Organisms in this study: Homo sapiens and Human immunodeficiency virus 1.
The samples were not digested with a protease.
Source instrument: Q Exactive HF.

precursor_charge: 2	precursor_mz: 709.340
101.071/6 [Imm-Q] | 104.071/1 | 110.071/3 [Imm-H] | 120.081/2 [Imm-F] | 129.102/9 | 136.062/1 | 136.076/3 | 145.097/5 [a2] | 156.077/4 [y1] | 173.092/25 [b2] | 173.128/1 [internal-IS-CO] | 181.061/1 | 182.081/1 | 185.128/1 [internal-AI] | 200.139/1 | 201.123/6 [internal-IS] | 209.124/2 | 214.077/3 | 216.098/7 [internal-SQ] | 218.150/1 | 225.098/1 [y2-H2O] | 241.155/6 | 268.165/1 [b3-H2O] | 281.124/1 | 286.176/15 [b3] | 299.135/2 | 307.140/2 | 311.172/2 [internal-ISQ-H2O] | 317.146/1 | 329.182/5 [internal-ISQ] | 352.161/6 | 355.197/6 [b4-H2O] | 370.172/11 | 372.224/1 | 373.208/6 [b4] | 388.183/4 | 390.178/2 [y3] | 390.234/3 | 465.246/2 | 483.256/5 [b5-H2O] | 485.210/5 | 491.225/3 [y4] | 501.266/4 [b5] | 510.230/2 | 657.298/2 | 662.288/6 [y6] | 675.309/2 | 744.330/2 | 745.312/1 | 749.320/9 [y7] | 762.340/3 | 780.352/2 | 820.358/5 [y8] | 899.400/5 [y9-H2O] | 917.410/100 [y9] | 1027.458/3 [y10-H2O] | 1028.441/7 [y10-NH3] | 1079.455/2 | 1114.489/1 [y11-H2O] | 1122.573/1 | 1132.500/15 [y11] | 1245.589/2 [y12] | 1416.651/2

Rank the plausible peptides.
TAISQPASGNTFSH
Reliability: near certain, 99%

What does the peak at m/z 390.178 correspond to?
Assignment for m/z 390.178: y3, i.e. the last 3 residues (FSH), charge 1+.